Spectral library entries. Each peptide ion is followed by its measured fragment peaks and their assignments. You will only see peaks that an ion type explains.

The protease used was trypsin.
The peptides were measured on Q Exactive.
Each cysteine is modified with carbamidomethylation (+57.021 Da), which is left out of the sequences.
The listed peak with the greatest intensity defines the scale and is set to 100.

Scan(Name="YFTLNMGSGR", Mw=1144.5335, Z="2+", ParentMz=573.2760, peakList=[
    (112.088, 7, "immonium R-17"),
    (120.081, 68, "immonium F"),
    (136.076, 100, "immonium Y"),
    (158.093, 10, "y1-17"),
    (175.119, 24, "y1"),
    (187.145, 14, "internal-TL-28"),
    (197.129, 4, "internal-TL-18"),
    (200.140, 2, "internal-LN-28"),
    (215.117, 2, "y2-17"),
    (215.139, 3, "internal-TL"),
    (228.135, 7, "internal-LN"),
    (232.140, 24, "y2"),
    (283.144, 33, "a2"),
    (311.140, 9, "b2"),
    (329.183, 2, "internal-TLN"),
    (359.168, 2, "y4-17"),
    (376.195, 11, "y4"),
    (394.176, 4, "b3-18"),
    (507.236, 10, "y5"),
    (604.256, 4, "y6-17"),
    (621.277, 30, "y6"),
    (734.363, 11, "y7"),
    (835.409, 46, "y8")
])
P(correct): 99%

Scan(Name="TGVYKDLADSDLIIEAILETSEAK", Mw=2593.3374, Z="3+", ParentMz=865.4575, peakList=[
    (102.056, 4, "immonium E"),
    (129.103, 15, "y1-18"),
    (130.087, 4, "y1-17"),
    (136.076, 8, "immonium Y"),
    (147.113, 12, "y1"),
    (157.134, 6, "internal-LA-28"),
    (159.077, 9, "b2"),
    (185.129, 8, "internal-LA"),
    (187.072, 2, "internal-AD"),
    (189.088, 3, "internal-TS"),
    (199.073, 3, "internal-SE-18"),
    (199.181, 9, "internal-LI-28"),
    (200.141, 2, "y2-18"),
    (201.087, 7, "internal-EA"),
    (201.124, 3, "y2-17"),
    (203.068, 3, "internal-DS"),
    (215.140, 15, "internal-IE-28"),
    (217.083, 4, "internal-SE"),
    (218.151, 19, "y2"),
    (227.175, 6, "internal-LI"),
    (243.133, 19, "internal-IE"),
    (258.145, 11, "b3"),
    (288.119, 2, "internal-SEA"),
    (292.165, 3, "internal-YK"),
    (300.083, 2, "internal-DSD-18"),
    (314.171, 15, "internal-IEA"),
    (318.095, 4, "internal-DSD"),
    (329.182, 8, "y3-18"),
    (427.257, 9, "internal-IIEA"),
    (428.254, 1, "internal-KDLA"),
    (434.225, 11, "y4"),
    (482.245, 5, "b9^2+"),
    (517.270, 4, "y5-18"),
    (535.274, 18, "y5"),
    (549.301, 3, "b5"),
    (574.269, 3, "b11-18^2+"),
    (646.302, 5, "y6-18"),
    (759.394, 3, "b7-18"),
    (777.405, 32, "b7"),
    (848.452, 9, "b8"),
    (890.482, 11, "y8"),
    (961.526, 24, "y9"),
    (1030.548, 3, "b19^2+"),
    (1090.563, 24, "y10"),
    (1165.543, 100, "b11"),
    (1203.646, 16, "y11"),
    (1261.613, 3, "b12-17"),
    (1278.623, 40, "b12"),
    (1391.708, 9, "b13")
])
P(correct): 99%